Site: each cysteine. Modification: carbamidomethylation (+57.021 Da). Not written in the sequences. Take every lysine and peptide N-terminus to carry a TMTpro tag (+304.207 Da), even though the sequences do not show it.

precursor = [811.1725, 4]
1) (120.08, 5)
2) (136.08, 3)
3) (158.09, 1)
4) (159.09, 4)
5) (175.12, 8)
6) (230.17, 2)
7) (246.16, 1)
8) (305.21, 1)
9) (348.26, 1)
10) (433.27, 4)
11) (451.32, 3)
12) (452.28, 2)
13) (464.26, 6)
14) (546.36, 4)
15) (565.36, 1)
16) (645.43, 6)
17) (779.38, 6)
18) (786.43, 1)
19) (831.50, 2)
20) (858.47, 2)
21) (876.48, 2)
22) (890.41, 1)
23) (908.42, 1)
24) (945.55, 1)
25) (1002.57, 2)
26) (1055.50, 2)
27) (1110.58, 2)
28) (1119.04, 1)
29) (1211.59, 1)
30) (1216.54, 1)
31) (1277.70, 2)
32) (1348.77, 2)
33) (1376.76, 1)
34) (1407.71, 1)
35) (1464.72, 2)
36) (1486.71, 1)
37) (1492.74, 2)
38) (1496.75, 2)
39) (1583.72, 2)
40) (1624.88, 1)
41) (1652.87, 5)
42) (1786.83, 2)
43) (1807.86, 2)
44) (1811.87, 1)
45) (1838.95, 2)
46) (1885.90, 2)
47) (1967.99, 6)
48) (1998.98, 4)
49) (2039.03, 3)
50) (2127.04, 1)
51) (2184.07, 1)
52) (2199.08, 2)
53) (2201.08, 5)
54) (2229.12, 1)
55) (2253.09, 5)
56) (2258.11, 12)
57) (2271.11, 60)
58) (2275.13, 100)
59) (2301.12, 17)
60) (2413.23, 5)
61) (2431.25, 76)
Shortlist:
1. FPPETYALVGQQVTLECFAFGNPVPR: 0.60
2. anything else: 0.40
Labelled peaks: 120.08 imm F; 136.08 imm Y; 158.09 y1-NH3; 175.12 y1; 305.21 tag ion; 452.28 b1; 786.43 y7; 858.47 b5-H2O; 876.48 b5; 1110.58 b7

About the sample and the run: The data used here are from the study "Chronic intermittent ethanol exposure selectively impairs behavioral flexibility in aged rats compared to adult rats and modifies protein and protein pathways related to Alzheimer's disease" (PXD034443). The biological material was derived from Rattus norvegicus. Young adult (8 weeks) and aged (70 weeks) rats received ethanol or water by gavage every other day ten times, then were tested for spatial memory and behavioral flexibility. Hippocampal proteomes and phosphoproteomes were compared between ethanol- and water-treated rats within each age group using TMTpro multiplexing, with one plex per age group fractionated into many runs. Sample conditions: material: hippocampus; time: young adult (8 weeks old at start); tmt mix: ethanol gavage and water gavage rats; fraction: 12. enzyme=trypsin. Instrument used: Q Exactive HF.